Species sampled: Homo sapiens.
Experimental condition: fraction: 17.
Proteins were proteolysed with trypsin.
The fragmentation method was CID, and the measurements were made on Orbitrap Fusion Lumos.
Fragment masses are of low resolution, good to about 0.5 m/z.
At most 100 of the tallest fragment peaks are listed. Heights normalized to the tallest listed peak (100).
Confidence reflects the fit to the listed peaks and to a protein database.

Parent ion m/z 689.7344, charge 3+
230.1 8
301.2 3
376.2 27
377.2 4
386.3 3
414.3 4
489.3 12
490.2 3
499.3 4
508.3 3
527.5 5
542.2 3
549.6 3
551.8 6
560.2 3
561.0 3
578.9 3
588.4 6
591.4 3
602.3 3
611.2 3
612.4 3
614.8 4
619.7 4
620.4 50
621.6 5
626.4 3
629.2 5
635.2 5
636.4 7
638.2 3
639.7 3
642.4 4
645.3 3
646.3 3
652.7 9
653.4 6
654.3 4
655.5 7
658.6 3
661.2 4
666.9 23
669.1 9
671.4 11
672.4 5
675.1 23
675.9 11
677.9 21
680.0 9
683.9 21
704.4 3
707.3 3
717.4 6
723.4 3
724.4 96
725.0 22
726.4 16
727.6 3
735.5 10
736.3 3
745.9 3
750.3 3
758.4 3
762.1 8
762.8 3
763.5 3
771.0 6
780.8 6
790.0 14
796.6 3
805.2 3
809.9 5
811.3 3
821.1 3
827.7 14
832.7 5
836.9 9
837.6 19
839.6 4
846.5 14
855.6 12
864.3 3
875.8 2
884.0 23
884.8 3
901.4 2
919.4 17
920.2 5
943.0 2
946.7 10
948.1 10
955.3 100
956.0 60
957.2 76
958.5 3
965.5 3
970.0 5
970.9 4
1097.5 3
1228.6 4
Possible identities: unidentified
Observed mass: 2066.181 Da